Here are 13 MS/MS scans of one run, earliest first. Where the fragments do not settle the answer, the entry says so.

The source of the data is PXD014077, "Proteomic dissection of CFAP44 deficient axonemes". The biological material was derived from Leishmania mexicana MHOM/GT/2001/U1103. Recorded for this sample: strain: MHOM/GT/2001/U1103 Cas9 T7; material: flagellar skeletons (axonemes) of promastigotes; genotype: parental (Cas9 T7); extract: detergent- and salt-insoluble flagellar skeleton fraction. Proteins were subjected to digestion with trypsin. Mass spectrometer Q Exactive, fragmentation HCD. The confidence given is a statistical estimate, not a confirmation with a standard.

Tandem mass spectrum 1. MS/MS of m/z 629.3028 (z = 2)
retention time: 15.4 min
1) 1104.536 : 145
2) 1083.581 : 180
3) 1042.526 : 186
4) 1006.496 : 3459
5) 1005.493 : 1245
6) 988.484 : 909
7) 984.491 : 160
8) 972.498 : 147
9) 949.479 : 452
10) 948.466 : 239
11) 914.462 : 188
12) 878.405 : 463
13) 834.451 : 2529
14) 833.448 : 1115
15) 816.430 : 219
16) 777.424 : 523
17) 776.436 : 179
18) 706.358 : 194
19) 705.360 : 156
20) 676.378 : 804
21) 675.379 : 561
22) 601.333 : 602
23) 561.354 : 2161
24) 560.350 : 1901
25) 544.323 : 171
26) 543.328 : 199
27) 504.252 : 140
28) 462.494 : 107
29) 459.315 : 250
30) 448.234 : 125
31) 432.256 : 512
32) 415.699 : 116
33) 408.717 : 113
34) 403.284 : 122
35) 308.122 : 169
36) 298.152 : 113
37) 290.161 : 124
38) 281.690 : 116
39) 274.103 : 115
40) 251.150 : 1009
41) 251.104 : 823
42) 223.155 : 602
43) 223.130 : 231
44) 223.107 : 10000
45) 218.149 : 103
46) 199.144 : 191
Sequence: no confident match
Neutral mass: 1256.591 Da

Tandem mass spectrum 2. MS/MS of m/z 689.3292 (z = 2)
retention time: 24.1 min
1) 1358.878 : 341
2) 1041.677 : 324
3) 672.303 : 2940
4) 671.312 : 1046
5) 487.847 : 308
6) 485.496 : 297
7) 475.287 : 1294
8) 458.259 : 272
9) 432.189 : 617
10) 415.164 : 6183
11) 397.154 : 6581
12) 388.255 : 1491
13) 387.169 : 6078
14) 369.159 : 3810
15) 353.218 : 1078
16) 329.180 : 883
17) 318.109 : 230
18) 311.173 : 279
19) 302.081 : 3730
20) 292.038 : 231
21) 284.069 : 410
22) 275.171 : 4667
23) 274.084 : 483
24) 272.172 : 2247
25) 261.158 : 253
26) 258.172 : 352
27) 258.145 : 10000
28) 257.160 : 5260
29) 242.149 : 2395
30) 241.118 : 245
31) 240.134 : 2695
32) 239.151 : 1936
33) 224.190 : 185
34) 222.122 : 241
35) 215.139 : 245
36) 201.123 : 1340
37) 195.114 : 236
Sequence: unidentified
Neutral mass: 1376.644 Da

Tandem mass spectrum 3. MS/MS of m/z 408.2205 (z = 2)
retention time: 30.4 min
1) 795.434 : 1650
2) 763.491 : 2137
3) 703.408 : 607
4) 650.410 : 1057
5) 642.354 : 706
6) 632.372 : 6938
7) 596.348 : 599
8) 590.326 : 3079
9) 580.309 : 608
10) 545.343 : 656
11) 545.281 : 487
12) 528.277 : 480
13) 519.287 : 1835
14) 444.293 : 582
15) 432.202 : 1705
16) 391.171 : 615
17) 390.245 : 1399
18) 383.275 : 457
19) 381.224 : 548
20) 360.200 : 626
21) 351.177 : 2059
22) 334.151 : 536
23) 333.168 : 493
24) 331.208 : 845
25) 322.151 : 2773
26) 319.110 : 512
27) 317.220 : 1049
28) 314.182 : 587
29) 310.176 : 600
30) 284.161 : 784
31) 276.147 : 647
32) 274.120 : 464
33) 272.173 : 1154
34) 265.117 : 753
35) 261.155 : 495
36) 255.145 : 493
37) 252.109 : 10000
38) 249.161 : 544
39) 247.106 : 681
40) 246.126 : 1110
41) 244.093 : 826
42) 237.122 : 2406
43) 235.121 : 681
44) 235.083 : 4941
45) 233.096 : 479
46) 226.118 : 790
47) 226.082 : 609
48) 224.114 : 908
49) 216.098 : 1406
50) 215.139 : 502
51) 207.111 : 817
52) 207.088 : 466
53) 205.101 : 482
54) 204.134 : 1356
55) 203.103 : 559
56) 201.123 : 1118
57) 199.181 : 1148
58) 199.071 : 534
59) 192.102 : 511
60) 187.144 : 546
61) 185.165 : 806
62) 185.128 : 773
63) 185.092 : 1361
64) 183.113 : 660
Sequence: unknown
Neutral mass: 814.426 Da

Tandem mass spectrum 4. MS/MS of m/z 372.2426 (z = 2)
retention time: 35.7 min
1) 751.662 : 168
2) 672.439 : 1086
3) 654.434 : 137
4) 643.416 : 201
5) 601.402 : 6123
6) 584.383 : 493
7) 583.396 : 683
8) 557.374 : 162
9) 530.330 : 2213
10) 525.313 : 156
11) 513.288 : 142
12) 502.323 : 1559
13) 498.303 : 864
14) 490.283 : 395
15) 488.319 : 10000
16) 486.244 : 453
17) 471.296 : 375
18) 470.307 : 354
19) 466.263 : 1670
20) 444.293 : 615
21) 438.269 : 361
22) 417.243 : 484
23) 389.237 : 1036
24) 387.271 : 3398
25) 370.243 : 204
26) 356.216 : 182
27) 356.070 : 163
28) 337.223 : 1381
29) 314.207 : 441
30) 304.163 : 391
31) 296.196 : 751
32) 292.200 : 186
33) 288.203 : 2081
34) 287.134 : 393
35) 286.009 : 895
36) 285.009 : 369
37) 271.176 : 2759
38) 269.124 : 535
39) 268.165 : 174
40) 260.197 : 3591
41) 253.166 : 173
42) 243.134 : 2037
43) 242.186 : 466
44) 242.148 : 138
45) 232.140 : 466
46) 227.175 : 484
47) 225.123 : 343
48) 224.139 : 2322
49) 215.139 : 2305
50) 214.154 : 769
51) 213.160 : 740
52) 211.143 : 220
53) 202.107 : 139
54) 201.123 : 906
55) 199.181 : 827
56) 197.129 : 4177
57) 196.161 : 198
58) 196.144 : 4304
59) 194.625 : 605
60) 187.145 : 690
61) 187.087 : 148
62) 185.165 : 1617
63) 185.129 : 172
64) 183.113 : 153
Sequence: AALTVLR - high
PTMs: none
Chemical formula: C33H62N10O9
Error: +0.7 ppm
Neutral mass: 742.471 Da
Order not shown by the fragments: L6-R7
Labelled peaks: 288.203 y2, 387.271 y3, 488.319 y4, 601.402 y5, 672.439 y6, 271.176 y2-NH3, 370.243 y3-NH3, 470.307 y4-H2O, 471.296 y4-NH3, 583.396 y5-H2O, 292.200 y5-H2O++, 654.434 y6-H2O, 438.269 b5-H2O, 296.196 internal-LTV-H2O, 314.207 internal-LTV

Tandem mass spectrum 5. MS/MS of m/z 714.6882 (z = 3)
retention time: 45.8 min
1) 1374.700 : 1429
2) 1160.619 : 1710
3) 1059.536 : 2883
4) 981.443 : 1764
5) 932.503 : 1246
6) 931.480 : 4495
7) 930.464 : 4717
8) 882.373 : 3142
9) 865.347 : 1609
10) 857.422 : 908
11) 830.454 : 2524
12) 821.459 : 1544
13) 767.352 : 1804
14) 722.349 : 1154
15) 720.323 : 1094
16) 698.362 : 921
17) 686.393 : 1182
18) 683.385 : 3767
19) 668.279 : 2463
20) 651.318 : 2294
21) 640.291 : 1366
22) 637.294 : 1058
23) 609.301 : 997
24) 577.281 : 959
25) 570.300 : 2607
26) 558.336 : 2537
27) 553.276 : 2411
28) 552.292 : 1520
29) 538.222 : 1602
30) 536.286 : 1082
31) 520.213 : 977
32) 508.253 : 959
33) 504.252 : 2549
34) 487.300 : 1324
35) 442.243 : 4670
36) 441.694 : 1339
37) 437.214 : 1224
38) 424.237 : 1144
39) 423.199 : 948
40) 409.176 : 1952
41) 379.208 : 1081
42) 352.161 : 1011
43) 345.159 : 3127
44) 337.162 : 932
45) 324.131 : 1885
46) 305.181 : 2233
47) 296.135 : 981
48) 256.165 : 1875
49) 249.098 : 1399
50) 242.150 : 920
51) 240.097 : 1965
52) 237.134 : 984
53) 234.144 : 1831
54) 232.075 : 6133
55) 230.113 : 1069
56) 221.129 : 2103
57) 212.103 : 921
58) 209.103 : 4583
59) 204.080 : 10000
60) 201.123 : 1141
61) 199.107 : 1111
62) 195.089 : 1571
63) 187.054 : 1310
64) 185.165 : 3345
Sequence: unidentified
Neutral mass: 2141.043 Da

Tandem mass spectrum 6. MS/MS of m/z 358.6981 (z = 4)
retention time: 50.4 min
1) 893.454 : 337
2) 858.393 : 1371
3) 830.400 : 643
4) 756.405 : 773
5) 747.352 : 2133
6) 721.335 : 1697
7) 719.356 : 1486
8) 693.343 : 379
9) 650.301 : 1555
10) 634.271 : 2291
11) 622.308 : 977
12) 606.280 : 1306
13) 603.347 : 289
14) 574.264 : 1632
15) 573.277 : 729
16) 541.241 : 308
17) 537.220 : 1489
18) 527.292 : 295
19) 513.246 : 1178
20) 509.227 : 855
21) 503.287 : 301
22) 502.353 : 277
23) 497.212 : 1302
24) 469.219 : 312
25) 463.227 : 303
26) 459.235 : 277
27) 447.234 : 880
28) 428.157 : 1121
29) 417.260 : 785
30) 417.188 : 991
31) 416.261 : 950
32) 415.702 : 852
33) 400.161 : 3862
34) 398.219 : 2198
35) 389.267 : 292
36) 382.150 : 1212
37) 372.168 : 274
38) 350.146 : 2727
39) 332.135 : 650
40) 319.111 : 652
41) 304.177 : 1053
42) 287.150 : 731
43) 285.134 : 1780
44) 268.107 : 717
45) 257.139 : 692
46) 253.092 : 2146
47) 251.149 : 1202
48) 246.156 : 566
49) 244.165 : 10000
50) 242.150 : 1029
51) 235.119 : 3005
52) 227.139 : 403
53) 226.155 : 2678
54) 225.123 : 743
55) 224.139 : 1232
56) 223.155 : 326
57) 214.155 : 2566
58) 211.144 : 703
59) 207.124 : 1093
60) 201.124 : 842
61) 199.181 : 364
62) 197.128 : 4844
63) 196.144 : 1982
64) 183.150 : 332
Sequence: SLQLPHDFHLPK - low
Neutral mass: 1430.763 Da
Labelled peaks: 244.165 y2, 756.405 y6, 893.454 y7, 447.234 y7++, 201.124 b2, 226.155 y2-H2O, 227.139 y2-NH3

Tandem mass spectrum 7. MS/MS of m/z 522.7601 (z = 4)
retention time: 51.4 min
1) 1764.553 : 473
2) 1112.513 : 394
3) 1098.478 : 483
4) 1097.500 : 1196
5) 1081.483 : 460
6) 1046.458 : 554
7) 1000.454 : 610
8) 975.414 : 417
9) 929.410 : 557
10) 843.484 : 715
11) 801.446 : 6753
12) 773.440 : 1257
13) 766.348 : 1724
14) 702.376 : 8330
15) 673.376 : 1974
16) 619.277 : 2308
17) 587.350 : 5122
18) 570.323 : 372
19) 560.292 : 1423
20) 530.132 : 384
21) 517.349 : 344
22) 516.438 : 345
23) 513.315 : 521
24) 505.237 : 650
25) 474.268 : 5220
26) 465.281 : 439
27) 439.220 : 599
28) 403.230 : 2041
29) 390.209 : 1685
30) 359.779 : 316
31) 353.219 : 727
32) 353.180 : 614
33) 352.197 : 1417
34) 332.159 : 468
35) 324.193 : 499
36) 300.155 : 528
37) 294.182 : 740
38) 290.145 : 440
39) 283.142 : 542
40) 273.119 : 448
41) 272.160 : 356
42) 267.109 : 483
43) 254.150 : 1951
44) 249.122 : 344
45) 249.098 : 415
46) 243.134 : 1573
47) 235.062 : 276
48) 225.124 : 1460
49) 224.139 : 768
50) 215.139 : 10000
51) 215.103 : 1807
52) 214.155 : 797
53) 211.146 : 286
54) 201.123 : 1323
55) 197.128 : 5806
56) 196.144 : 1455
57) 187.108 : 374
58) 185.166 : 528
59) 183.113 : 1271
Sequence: no confident match
Neutral mass: 2087.011 Da
Several fragments fit a peptide of similar m/z: EIVDLALDR/2 at m/z 522.29, with 243.134 b2, 290.145 y2, 403.230 y3, 474.268 y4, 587.350 y5, 702.376 y6, 801.446 y7

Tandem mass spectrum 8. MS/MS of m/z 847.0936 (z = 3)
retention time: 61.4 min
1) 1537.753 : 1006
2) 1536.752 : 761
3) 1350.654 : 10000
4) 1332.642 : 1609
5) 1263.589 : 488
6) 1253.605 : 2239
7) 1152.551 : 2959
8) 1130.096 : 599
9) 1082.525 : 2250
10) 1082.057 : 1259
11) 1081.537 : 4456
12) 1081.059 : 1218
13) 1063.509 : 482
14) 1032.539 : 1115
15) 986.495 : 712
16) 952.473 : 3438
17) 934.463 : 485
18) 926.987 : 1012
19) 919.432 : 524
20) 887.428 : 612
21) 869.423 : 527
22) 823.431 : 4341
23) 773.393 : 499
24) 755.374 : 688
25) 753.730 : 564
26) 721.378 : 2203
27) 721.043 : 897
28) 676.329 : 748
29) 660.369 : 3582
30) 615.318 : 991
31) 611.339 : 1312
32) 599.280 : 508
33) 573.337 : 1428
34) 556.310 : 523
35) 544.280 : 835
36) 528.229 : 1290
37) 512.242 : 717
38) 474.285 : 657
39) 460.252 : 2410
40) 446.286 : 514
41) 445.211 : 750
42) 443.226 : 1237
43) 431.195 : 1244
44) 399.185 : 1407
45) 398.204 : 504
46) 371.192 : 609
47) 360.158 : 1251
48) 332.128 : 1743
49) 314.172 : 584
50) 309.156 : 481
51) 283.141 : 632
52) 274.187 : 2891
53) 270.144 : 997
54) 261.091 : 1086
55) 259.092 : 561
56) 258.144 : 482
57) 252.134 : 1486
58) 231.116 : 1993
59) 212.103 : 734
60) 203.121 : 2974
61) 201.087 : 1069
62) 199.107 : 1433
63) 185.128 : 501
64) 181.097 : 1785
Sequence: no reliable match
Neutral mass: 2538.259 Da

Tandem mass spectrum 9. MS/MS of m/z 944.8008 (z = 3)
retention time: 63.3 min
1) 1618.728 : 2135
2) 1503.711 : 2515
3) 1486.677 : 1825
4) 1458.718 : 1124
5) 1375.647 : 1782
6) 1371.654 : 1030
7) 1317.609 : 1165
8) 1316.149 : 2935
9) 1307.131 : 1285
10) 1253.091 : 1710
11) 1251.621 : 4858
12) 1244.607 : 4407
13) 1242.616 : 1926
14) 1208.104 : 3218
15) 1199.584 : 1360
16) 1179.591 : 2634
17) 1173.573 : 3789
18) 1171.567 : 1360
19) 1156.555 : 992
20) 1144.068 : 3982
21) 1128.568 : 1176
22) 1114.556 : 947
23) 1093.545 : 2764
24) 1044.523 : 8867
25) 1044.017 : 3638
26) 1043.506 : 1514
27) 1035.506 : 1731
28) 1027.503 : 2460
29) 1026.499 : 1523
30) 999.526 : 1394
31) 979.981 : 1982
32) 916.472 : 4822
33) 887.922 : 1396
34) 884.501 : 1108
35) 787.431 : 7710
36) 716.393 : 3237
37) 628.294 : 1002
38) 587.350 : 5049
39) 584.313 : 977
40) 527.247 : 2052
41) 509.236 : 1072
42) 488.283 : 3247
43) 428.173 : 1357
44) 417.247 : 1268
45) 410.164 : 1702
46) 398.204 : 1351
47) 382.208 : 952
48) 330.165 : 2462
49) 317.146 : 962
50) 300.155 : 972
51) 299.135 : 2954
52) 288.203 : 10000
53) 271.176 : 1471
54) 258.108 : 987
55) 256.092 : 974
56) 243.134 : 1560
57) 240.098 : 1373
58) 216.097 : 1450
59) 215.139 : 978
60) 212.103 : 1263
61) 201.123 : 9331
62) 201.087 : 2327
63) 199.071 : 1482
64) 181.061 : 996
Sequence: unassigned
Neutral mass: 2831.381 Da

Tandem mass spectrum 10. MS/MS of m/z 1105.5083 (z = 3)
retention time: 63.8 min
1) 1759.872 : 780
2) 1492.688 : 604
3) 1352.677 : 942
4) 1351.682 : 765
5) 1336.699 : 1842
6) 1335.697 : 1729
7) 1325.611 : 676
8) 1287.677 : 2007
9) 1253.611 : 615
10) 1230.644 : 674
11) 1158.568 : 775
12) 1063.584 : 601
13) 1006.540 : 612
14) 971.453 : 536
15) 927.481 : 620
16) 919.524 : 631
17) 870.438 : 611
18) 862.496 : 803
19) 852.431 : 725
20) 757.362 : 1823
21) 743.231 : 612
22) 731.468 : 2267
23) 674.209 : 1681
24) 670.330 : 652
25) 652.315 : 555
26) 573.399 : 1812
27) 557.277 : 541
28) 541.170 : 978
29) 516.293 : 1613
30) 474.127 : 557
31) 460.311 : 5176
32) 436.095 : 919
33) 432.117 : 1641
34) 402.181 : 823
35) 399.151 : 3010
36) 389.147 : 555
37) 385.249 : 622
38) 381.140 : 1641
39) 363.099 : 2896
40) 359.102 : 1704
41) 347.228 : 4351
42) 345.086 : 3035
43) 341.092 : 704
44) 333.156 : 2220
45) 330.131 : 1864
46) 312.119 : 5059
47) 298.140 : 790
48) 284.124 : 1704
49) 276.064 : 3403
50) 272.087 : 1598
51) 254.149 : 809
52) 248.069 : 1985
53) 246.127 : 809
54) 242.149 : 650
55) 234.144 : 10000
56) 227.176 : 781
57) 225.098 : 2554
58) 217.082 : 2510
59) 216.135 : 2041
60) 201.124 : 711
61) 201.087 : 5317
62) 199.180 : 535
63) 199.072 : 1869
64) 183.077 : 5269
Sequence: unidentified
Neutral mass: 3313.503 Da

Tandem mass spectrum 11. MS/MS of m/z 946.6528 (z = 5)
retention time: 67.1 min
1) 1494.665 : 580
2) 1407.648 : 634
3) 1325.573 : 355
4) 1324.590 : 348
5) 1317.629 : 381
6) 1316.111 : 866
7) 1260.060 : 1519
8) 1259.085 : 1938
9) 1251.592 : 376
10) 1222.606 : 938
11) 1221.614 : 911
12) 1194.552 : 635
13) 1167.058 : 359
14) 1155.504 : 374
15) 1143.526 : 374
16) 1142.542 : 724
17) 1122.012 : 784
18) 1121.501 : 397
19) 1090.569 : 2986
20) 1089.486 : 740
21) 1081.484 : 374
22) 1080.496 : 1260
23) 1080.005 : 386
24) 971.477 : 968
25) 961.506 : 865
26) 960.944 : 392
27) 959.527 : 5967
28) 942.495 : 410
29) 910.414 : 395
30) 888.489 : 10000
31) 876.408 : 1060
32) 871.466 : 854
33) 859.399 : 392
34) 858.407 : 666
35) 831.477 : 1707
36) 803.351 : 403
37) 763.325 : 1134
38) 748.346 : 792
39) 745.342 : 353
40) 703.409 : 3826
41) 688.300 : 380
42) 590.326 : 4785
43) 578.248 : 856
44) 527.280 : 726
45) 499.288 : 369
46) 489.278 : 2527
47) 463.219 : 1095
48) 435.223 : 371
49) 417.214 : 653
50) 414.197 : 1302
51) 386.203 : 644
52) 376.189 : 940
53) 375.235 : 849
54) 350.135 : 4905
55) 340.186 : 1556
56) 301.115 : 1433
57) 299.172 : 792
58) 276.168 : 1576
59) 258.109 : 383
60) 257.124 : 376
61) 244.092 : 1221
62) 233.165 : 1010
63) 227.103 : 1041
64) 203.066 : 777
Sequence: no peptide assigned
Neutral mass: 4728.228 Da

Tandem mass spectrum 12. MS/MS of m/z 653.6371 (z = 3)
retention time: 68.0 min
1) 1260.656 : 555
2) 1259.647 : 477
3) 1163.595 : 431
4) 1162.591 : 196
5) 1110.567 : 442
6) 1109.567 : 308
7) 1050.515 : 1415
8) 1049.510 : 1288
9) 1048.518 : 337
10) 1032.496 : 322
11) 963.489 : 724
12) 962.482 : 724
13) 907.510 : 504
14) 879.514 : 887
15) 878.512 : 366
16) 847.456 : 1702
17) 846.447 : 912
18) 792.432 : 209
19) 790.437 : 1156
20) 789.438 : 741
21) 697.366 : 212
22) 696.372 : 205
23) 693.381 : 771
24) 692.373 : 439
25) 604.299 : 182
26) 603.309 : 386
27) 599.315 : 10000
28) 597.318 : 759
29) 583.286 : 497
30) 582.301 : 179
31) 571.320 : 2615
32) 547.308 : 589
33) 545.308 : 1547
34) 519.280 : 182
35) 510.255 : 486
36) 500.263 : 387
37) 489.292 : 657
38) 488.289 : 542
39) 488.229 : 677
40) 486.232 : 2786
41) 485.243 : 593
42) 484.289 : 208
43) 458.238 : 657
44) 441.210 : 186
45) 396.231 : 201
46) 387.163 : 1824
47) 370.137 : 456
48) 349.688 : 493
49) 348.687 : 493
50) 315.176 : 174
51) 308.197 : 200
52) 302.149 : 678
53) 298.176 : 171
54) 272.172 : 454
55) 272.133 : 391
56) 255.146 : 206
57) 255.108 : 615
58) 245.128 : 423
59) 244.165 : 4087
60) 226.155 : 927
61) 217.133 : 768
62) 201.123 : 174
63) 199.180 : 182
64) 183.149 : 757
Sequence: none found
Neutral mass: 1957.889 Da

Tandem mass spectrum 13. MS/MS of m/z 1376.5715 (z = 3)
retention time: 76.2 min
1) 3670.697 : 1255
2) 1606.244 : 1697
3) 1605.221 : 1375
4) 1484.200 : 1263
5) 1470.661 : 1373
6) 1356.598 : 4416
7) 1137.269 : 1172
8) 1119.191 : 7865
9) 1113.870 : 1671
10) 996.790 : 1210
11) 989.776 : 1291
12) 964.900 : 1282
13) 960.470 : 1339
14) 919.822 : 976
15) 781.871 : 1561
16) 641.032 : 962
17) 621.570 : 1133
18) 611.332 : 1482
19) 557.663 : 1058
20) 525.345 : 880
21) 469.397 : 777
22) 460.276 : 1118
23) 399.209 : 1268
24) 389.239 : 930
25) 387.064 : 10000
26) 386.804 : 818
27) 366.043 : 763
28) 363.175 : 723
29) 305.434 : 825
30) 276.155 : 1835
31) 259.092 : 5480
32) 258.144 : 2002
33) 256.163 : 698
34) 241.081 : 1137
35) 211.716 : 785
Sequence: unidentified
Neutral mass: 4126.693 Da